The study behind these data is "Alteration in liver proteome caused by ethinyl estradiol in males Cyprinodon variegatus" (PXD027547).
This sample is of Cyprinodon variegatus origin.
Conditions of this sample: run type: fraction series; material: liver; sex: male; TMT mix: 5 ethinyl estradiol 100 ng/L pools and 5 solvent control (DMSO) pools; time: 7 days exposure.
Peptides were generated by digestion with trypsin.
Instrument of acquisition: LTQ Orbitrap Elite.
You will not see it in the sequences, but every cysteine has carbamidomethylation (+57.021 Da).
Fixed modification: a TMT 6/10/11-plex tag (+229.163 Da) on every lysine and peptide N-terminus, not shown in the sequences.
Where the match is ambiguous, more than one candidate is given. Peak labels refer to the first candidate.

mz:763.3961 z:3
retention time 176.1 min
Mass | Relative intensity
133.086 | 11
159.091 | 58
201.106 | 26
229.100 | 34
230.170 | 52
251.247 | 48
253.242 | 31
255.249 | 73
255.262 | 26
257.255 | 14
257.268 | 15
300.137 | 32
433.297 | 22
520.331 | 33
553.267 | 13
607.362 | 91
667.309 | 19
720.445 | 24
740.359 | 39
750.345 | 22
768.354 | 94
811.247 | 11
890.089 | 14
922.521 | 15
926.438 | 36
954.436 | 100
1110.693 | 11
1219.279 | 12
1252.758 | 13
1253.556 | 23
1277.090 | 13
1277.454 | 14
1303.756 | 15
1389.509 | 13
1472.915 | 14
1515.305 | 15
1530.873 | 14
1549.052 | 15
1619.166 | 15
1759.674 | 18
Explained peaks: 159.091: W immonium; 201.106: int PM-CO; 229.100: int PM; 230.170: intact tag; 300.137: int PMA; 433.297: y2; 520.331: y3; 553.267: b2; 607.362: y4; 667.309: b3; 720.445: y5; 740.359: a4; 750.345: b4-H2O; 768.354: b4; 922.521: y7; 926.438: a5; 954.436: b5; 1253.556: b8
Interpretation: YCNTWPMAIAMLSSGK
Probability: 99%
Next best: -
PTMs: only the fixed ones
Chemical formula: C96[13C]8H164N22[15N]2O27S3
Monoisotopic mass: 2287.1569 Da
Explained intensity: 63%
Bonds covered: 10 of 15
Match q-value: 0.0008
From protein: Sorbitol dehydrogenase (A0A3Q2EBA6)
Residues: 297-312
Protein's organism: Cyprinodon variegatus
Measured neutral mass: 2287.166 Da
Stretches of unproven order: Y1-C2, P6-A8, A10-M11, G15-K16